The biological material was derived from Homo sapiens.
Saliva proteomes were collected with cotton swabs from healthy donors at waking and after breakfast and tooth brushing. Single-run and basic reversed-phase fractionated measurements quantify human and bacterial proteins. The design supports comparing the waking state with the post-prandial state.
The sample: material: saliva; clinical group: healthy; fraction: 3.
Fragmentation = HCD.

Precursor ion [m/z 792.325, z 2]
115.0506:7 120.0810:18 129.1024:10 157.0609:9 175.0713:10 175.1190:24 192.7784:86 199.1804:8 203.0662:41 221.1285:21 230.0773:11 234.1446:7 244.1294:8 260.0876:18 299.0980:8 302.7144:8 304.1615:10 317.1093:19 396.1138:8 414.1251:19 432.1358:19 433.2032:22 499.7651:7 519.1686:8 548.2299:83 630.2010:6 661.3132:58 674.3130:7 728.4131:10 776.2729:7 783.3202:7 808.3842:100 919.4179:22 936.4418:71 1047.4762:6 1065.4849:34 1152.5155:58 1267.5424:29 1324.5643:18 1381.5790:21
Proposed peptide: SDGGDSEQFIDEER
Certainty: very high
Modified residues: none | Formula: C63H94N18O30 | Theoretical neutral mass: 1582.6383 Da | Share of listed intensity explained: 80% | From protein: Salivary acidic proline-rich phosphoprotein 1/2 (PRH1, P02810) | Location: 33-46 | Organism: Homo sapiens
Matched peaks: 115.0506 -> int. GG, 120.0810 -> F immonium, 175.0713 -> a2, 175.1190 -> y1, 203.0662 -> b2, 230.0773 -> int. DGG, 260.0876 -> b3, 299.0980 -> b4-H2O, 304.1615 -> y2, 317.1093 -> b4, 414.1251 -> b5-H2O, 432.1358 -> b5, 433.2032 -> y3, 519.1686 -> b6, 548.2299 -> y4, 630.2010 -> b7-H2O, 661.3132 -> y5, 776.2729 -> b8, 783.3202 -> p-H2O++, 808.3842 -> y6, 919.4179 -> y7-NH3, 936.4418 -> y7, 1047.4762 -> y8-H2O, 1065.4849 -> y8, 1152.5155 -> y9, 1267.5424 -> y10, 1324.5643 -> y11, 1381.5790 -> y12